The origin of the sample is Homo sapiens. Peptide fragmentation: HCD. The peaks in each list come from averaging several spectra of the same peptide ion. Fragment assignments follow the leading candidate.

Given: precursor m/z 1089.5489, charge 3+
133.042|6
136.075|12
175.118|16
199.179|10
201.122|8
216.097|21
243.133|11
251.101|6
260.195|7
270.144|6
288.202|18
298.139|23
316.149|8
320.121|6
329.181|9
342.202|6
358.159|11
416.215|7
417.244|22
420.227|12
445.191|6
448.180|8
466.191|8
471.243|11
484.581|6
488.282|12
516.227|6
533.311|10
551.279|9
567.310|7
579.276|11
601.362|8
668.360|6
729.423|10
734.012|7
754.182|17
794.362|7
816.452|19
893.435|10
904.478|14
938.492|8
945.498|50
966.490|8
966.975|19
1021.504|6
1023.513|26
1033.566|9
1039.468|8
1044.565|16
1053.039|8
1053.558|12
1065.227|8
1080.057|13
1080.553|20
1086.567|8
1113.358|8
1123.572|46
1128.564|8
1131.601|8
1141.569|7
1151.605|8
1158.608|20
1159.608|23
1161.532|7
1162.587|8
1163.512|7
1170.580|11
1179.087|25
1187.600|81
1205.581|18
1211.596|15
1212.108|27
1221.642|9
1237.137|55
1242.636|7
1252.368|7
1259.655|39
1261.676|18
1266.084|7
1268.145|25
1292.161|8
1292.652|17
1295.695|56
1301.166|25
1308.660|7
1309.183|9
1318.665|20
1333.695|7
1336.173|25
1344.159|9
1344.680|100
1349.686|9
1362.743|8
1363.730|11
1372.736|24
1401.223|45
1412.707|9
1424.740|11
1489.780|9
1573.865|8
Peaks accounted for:
m/z 175.118: y1 +R
m/z 417.244: y3 +LE
m/z 966.975: y16++
m/z 1023.513: y17++ +I
m/z 1080.057: y18++ +L
m/z 1123.572: y19++ +S
m/z 1187.600: y20++ +Q
m/z 1237.137: y21++ +V
m/z 1301.166: y22++ +Q
m/z 1344.680: y23++ +S
m/z 1401.223: y24++ +L
m/z 251.101: b2 +YS
m/z 466.191: b4 +SQ
m/z 579.276: b5 +L
m/z 794.362: b7 +SQ
m/z 893.435: b8 +V
m/z 1179.087: y20-NH3++
m/z 1292.161: y22-H2O++
m/z 1292.652: y22-NH3++
m/z 1336.173: y23-NH3++
m/z 320.121: b3-H2O
m/z 448.180: b4-H2O
m/z 551.279: a5
m/z 201.122: int(LS)
m/z 216.097: int(SQ)
m/z 243.133: int(EI)
m/z 298.139: int(VES-H2O)
m/z 316.149: int(VES)
m/z 329.181: int(SQL)
m/z 358.159: int(DLE)
m/z 416.215: int(SSQL)
m/z 133.042: imm C(cam)
m/z 136.075: imm Y
m/z 1080.553: y18++ isotope
Proposed peptides:
- YSSQLSQVQSLITNVESQLAEIRC(cam)DLER (99%)
Theoretical neutral mass: 3265.6249 Da; Share of listed intensity explained: 47%; Protein match: Keratin, type I cuticular Ha4 (KRT34, O76011); Species: Homo sapiens